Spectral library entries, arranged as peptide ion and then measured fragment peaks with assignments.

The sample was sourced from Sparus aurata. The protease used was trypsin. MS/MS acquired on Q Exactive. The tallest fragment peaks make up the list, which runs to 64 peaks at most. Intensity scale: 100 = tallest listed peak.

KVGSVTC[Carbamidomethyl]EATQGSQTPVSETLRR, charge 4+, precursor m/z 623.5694
171.075 (int. 9) / 175.118 (int. 19) <y1> / 178.085 (int. 10) / 185.164 (int. 19) / 199.070 (int. 7) <int. SE-H2O> /
201.122 (int. 7) <int. VT> / 213.158 (int. 8) / 217.081 (int. 8) <int. SE> / 223.106 (int. 31) / 226.117 (int. 10) /
227.138 (int. 19) / 230.112 (int. 9) <int. TQ> / 246.180 (int. 9) / 251.101 (int. 14) / 296.159 (int. 42) /
310.174 (int. 36) / 314.169 (int. 27) / 397.206 (int. 35) / 459.221 (int. 12) / 471.290 (int. 11) <b5> /
479.275 (int. 21) <y8^2> / 480.921 (int. 11) / 488.747 (int. 7) / 510.288 (int. 11) / 529.798 (int. 15) <y9^2> /
572.337 (int. 13) <b6> / 585.316 (int. 7) <y10-NH3^2> / 593.827 (int. 10) <y10^2> / 605.325 (int. 11) / 616.813 (int. 8) /
637.343 (int. 24) <y11^2> / 656.846 (int. 10) <y12-H2O^2> / 665.853 (int. 100) <y12^2> / 676.349 (int. 10) / 677.350 (int. 23) /
678.352 (int. 28) / 685.349 (int. 7) / 690.303 (int. 11) / 720.879 (int. 9) <y13-H2O^2> / 721.372 (int. 34) <y13-NH3^2> /
729.882 (int. 45) <y13^2> / 732.367 (int. 10) <b7> / 746.846 (int. 8) / 776.419 (int. 10) / 777.421 (int. 14) /
780.406 (int. 46) <y14^2> / 806.918 (int. 11) <y15-H2O^2> / 815.924 (int. 12) <y15^2> / 828.375 (int. 13) / 856.409 (int. 8) /
856.909 (int. 14) <b17-H2O^2> / 861.407 (int. 21) <b8> / 871.441 (int. 8) <y16-H2O^2> / 891.443 (int. 8) / 892.446 (int. 15) /
893.449 (int. 16) / 932.444 (int. 16) <b9> / 940.518 (int. 13) <y8-NH3> / 992.489 (int. 8) / 993.494 (int. 23) /
994.496 (int. 36) / 1001.975 (int. 7) <y18-H2O^2> / 1080.526 (int. 11) / 1081.528 (int. 29)
P(correct): 99%

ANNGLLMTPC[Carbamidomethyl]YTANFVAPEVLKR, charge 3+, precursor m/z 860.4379
186.087 (int. 32) <b2> / 197.128 (int. 44) / 199.180 (int. 31) / 201.123 (int. 62) / 211.144 (int. 18) /
212.102 (int. 19) / 216.097 (int. 25) / 226.118 (int. 22) / 227.175 (int. 21) / 229.118 (int. 48) /
244.165 (int. 23) / 326.170 (int. 26) <int. PEV> / 357.151 (int. 19) <b4> / 371.233 (int. 21) <y6^2> / 375.198 (int. 20) /
397.208 (int. 24) <int. VAPE> / 408.188 (int. 23) / 436.182 (int. 23) / 453.208 (int. 21) <b5-NH3> / 464.770 (int. 26) /
604.269 (int. 27) / 613.853 (int. 36) / 628.339 (int. 100) / 717.352 (int. 46) / 718.346 (int. 20) /
729.331 (int. 26) / 741.460 (int. 71) <y6> / 756.419 (int. 41) / 762.423 (int. 19) / 784.376 (int. 23) /
791.398 (int. 26) / 812.497 (int. 89) <y7> / 830.435 (int. 26) / 858.371 (int. 29) / 863.962 (int. 31) /
874.442 (int. 29) <y15-NH3^2> / 882.954 (int. 69) <y15^2> / 911.564 (int. 51) <y8> / 933.482 (int. 20) <y16^2> / 933.982 (int. 27) <y16^2+i> /
971.456 (int. 37) / 973.453 (int. 20) / 977.467 (int. 28) / 977.953 (int. 20) / 978.457 (int. 28) /
999.493 (int. 20) / 1012.972 (int. 21) / 1023.490 (int. 20) / 1058.631 (int. 33) <y9> / 1073.493 (int. 34) /
1077.486 (int. 38) / 1127.023 (int. 19) / 1153.529 (int. 21) / 1172.678 (int. 30) <y10> / 1175.550 (int. 24) /
1176.056 (int. 43) / 1181.554 (int. 22) / 1238.578 (int. 31) / 1243.716 (int. 21) <y11> / 1325.619 (int. 44) /
1344.758 (int. 31) <y12> / 1438.691 (int. 60) / 1507.818 (int. 26) <y13> / 1764.903 (int. 22) <y15>
P(correct): 99%